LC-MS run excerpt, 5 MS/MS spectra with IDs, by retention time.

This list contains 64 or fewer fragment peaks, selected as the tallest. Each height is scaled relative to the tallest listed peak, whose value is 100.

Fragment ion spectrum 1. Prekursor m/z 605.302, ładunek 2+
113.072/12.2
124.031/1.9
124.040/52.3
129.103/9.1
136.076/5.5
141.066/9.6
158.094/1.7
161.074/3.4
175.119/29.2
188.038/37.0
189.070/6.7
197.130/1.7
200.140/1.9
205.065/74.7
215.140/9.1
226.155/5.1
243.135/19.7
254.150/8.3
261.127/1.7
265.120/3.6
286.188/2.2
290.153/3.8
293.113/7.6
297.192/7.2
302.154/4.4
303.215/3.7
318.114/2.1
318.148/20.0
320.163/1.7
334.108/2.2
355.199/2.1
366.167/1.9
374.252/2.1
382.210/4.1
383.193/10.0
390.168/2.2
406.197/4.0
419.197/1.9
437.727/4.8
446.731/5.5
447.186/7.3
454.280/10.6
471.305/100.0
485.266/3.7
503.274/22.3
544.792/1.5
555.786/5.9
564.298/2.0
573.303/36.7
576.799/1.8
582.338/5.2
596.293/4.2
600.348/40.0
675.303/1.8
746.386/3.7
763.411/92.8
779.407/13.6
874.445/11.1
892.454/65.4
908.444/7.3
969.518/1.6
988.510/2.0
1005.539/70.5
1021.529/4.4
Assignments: 175.119 (y1+), 303.215 (y2+), 374.252 (y3+), 471.305 (y4+), 600.348 (y5+), 763.411 (y6+), 382.210 (y6++), 892.454 (y7+), 446.731 (y7++), 1005.539 (y8+), 503.274 (y8++), 205.065 (b2+), 318.148 (b3+), 158.094 (y1-NH3+), 286.188 (y2-NH3+), 454.280 (y4-NH3+), 582.338 (y5-H2O+), 746.386 (y6-NH3+), 874.445 (y7-H2O+), 437.727 (y7-H2O++), 988.510 (y8-NH3+), 141.066 (b2-CH4SO+), 254.150 (b3-CH4SO+), 383.193 (b4-CH4SO+), 675.303 (b6-CH4SO+), 290.153 (a3+), 573.303 (prec-CH4SO++), 596.293 (prec-H2O++), 200.140 (internal-AK), 215.140 (internal-LE-CO), 243.135 (internal-LE), 261.127 (internal-M[Oxidation]L), 265.120 (internal-EY-CO), 293.113 (internal-EY), 297.192 (internal-PAK), 390.168 (internal-M[Oxidation]LE), 406.197 (internal-LEY), 136.076 (imm Y)
Proposed peptide: GM[Oxidation]LEYEPAKR [near certain]
Modifications: oxidation on M2
Intensity explained: 78%
Cleavages seen: 8 of 9
Residues the ladder does not order: G1-M2

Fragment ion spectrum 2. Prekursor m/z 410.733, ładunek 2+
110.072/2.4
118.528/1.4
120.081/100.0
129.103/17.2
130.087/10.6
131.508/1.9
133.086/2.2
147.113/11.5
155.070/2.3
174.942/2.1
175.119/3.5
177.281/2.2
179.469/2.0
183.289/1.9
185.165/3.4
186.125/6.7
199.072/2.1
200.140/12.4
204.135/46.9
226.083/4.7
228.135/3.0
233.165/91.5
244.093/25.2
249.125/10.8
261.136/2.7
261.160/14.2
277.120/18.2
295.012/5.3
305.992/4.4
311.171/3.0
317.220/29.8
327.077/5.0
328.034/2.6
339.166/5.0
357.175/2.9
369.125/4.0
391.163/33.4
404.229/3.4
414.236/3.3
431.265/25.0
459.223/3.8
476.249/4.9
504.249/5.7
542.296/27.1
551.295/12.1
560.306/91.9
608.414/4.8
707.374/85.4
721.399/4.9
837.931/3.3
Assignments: 147.113 (y1+), 204.135 (y2+), 317.220 (y3+), 431.265 (y4+), 560.306 (y5+), 707.374 (y6+), 261.160 (b2+), 504.249 (b4+), 129.103 (y1-H2O+), 130.087 (y1-NH3+), 186.125 (y2-H2O+), 414.236 (y4-NH3+), 542.296 (y5-H2O+), 233.165 (a2+), 476.249 (a4+), 200.140 (internal-NI-CO), 226.083 (internal-EN-H2O), 228.135 (internal-NI), 244.093 (internal-EN), 249.125 (internal-FE-CO), 277.120 (internal-FE), 339.166 (internal-ENI-H2O), 357.175 (internal-ENI), 391.163 (internal-FEN), 120.081 (imm F)
Proposed peptide: LFENIGK [near certain]
Modifications: none
Intensity explained: 89%
Cleavages seen: 6 of 6
Residues the ladder does not order: none

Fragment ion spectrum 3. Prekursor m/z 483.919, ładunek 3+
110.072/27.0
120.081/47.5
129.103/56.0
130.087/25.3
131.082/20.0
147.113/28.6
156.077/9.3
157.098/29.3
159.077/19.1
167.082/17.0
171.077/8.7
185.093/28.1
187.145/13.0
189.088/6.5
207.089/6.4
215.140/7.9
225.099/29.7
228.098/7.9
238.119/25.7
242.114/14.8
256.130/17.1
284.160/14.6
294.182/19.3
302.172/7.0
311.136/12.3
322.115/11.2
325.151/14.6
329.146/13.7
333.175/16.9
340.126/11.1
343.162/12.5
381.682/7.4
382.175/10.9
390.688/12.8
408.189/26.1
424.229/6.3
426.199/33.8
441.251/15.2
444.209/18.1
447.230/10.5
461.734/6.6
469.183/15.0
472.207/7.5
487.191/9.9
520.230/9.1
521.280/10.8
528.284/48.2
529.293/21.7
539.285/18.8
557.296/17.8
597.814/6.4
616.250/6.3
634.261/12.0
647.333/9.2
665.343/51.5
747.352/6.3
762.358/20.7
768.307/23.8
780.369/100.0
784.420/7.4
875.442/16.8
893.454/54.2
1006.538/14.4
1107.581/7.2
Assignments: 147.113 (y1+), 294.182 (y2+), 441.251 (y3+), 528.284 (y4+), 665.343 (y5+), 333.175 (y5++), 780.369 (y6+), 390.688 (y6++), 893.454 (y7+), 447.230 (y7++), 1006.538 (y8+), 1107.581 (y9+), 597.814 (y10++), 185.093 (b2+), 256.130 (b3+), 343.162 (b4+), 444.209 (b5+), 557.296 (b6+), 461.734 (b9++), 129.103 (y1-H2O+), 130.087 (y1-NH3+), 424.229 (y3-NH3+), 647.333 (y5-H2O+), 762.358 (y6-H2O+), 381.682 (y6-H2O++), 382.175 (y6-NH3++), 875.442 (y7-H2O+), 167.082 (b2-H2O+), 238.119 (b3-H2O+), 325.151 (b4-H2O+), 426.199 (b5-H2O+), 539.285 (b6-H2O+), 157.098 (a2+), 131.082 (internal-SA-CO), 159.077 (internal-SA), 171.077 (internal-ST-H2O), 187.145 (internal-TL-CO), 189.088 (internal-ST), 207.089 (internal-HS-H2O), 215.140 (internal-TL), 225.099 (internal-HS), 284.160 (internal-STL-H2O), 302.172 (internal-STL), 322.115 (internal-N[Deamidated]HS-H2O), 340.126 (internal-N[Deamidated]HS), 487.191 (internal-N[Deamidated]HSF), 110.072 (imm H), 120.081 (imm F)
Proposed peptide: PSASTLLN[Deamidated]HSFFK [near certain]
Modifications: deamidation on N8
Intensity explained: 83%
Cleavages seen: 11 of 12
Residues the ladder does not order: P1-S2

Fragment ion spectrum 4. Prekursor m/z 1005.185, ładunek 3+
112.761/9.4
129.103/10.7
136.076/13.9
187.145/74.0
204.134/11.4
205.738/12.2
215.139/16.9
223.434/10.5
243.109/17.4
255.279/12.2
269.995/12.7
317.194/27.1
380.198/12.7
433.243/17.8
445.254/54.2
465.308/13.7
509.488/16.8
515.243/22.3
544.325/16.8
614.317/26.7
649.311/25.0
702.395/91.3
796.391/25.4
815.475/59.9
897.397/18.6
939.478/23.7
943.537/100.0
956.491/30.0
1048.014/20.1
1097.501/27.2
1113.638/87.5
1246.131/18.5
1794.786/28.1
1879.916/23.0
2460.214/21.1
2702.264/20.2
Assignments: 317.194 (y3+), 445.254 (y4+), 544.325 (y5+), 702.395 (y7+), 815.475 (y8+), 943.537 (y9+), 1113.638 (y11+), 939.478 (b9-NH3+), 243.109 (internal-QN)
Proposed peptide: VQNTSLEAIVQNASSDNQGIQLSAVQAAR with an M+1 precursor [very likely]
Modifications: none
Intensity explained: 46%
Cleavages seen: 7 of 28
Residues the ladder does not order: V1-Q18, G19-I20, S23-A24, A27-R29

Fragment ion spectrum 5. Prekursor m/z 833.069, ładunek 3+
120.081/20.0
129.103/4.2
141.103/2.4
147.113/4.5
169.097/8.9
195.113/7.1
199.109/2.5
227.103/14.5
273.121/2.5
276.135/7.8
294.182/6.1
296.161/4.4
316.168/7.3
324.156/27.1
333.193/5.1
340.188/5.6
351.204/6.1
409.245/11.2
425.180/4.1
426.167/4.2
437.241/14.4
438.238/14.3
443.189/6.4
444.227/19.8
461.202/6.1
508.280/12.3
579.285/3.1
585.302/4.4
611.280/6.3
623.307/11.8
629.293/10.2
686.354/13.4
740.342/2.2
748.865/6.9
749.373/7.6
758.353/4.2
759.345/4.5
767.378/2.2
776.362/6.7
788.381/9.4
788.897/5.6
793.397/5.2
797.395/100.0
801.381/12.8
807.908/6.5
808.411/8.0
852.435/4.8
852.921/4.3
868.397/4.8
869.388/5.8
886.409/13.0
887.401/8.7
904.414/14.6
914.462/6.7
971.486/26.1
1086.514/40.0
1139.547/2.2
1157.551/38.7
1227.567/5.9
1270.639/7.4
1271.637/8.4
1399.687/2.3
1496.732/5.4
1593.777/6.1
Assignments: 147.113 (y1+), 294.182 (y2+), 351.204 (y3+), 438.238 (y4+), 585.302 (y5+), 686.354 (y6+), 801.381 (y7+), 914.462 (y8+), 971.486 (y9+), 1086.514 (y10+), 1157.551 (y11+), 579.285 (y11++), 1270.639 (y12+), 1399.687 (y13+), 1496.732 (y14+), 748.865 (y14++), 1593.777 (y15+), 797.395 (y15++), 461.202 (b5+), 629.293 (b7+), 776.362 (b8+), 904.414 (b9+), 1227.567 (b12+), 129.103 (y1-H2O+), 333.193 (y3-H2O+), 1139.547 (y11-H2O+), 788.381 (y15-H2O++), 852.921 (y16-NH3++), 443.189 (b5-H2O+), 611.280 (b7-H2O+), 758.353 (b8-H2O+), 759.345 (b8-NH3+), 886.409 (b9-H2O+), 887.401 (b9-NH3+), 141.103 (internal-PA-CO), 169.097 (internal-PA), 195.113 (internal-PP), 199.109 (internal-PE-CO), 227.103 (internal-PE), 273.121 (internal-SQG), 276.135 (internal-FQ), 316.168 (internal-PAF), 324.156 (internal-PPE), 340.188 (internal-PEI), 437.241 (internal-PPEI), 444.227 (internal-PAFQ), 508.280 (internal-PPEIA), 623.307 (internal-PPEIAN[Deamidated]), 120.081 (imm F), 1271.637 (y12+ 13C)
Proposed peptide: TSQGSPAFQPPEIAN[Deamidated]GLDTFSGFK [near certain]
Modifications: deamidation on N15
Intensity explained: 88%
Cleavages seen: 18 of 23
Residues the ladder does not order: T1-S5, P6-A7

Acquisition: The material is from Homo sapiens. Digestion enzyme: trypsin. The method of fragmentation was HCD.